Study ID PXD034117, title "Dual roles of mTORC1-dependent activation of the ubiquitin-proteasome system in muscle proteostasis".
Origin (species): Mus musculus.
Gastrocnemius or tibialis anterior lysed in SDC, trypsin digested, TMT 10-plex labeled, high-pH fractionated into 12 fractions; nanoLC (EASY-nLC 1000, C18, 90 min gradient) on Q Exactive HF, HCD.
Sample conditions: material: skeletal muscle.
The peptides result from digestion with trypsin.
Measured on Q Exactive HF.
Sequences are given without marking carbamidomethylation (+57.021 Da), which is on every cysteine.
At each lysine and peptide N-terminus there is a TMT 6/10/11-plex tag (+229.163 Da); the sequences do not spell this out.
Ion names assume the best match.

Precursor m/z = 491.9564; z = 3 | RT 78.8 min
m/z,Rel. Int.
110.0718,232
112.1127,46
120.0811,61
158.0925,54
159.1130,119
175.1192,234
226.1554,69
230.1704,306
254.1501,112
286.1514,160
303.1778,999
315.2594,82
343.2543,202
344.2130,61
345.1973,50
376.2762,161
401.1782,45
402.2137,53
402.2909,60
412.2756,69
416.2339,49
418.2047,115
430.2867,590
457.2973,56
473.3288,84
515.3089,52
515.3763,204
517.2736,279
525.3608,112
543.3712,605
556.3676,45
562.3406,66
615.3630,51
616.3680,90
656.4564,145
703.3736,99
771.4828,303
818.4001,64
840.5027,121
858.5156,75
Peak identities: 175.1192 y1 | 303.1778 y2 | 418.2047 y3 | 517.2736 y4 | 703.3736 y6 | 818.4001 y7 | 343.2543 b1 | 430.2867 b2 | 543.3712 b3 | 656.4564 b4 | 771.4828 b5 | 858.5156 b6 | 158.0925 y1-NH3 | 286.1514 y2-NH3 | 401.1782 y3-NH3 | 412.2756 b2-H2O | 525.3608 b3-H2O | 840.5027 b6-H2O | 315.2594 a1 | 402.2909 a2 | 515.3763 a3 | 230.1704 whole tag
Peptide: LSLLDSVVDQR (99%)
PTMs: only the fixed ones; Molecular formula: C61[13C]4H113N16[15N]O21; Monoisotopic mass: 1472.8401 Da; Precursor mass error: +4.9 ppm; Intensity explained: 77%; Backbone bonds with an ion: 10 of 10; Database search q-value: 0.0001; Source protein: Nesprin-1 (Syne1, Q6ZWR6); Position in protein: 6468-6478; Neutral mass: 1472.847 Da; Order taken from the database: none